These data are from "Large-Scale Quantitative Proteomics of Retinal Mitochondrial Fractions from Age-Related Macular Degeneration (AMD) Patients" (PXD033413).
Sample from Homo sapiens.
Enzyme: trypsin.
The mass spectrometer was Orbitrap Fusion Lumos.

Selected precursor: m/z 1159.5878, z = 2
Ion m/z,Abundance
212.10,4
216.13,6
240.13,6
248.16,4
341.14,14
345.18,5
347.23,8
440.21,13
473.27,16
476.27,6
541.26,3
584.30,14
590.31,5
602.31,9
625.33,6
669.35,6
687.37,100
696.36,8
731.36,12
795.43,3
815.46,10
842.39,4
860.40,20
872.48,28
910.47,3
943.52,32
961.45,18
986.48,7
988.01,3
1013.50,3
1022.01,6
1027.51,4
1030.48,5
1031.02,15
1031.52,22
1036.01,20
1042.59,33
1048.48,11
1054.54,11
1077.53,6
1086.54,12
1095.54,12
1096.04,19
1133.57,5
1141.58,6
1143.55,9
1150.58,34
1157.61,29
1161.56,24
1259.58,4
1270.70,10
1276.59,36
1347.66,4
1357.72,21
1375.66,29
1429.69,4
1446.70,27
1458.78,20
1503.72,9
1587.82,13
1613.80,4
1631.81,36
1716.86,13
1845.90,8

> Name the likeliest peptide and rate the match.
{"KESKEEETSIDVAGKPNEVTK": 0.99}

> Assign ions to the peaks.
248.16: y2, 347.23: y3, 476.27: y4, 590.31: y5, 687.37: y6, 815.46: y7, 872.48: y8, 943.52: y9, 1042.59: y10, 1157.61: y11, 1270.70: y12, 1357.72: y13, 1458.78: y14, 1587.82: y15, 1716.86: y16, 1845.90: y17, 1031.02: y19²⁺, 1095.54: y20²⁺, 345.18: b3, 473.27: b4, 602.31: b5, 731.36: b6, 860.40: b7, 961.45: b8, 1048.48: b9, 1161.56: b10, 1276.59: b11, 1375.66: b12, 1446.70: b13, 1503.72: b14, 1631.81: b15, 986.48: b18²⁺, 1036.01: b19²⁺, 1086.54: b20²⁺, 669.35: y6-H2O, 1022.01: y19-H2O²⁺, 240.13: b2-H2O, 584.30: b5-H2O, 842.39: b7-H2O, 1030.48: b9-H2O, 1143.55: b10-H2O, 1613.80: b15-H2O, 1027.51: b19-NH3²⁺, 1077.53: b20-H2O²⁺, 1133.57: a10, 1347.66: a12, 1150.58: prec-H2O²⁺, 212.10: internal PN, 216.13: internal SK, 341.14: internal PNE, 440.21: internal PNEV, 541.26: internal PNEVT, 1031.52: y19²⁺ 13C, 1096.04: y20²⁺ 13C

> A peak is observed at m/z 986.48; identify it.
m/z 986.48 is labelled b18²⁺, which refers to the first 18 residues (KESKEEETSIDVAGKPNE), charge 2+.

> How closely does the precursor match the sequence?
Calc. m/z 1159.5897, error -1.7 ppm.

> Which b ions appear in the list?
b3, b4, b5, b6, b7, b8, b9, b10, b11, b12, b13, b14, b15, b18, b19 and b20.

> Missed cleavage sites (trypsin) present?
The enzyme failed to cut after K1 and K4, giving a count of 2.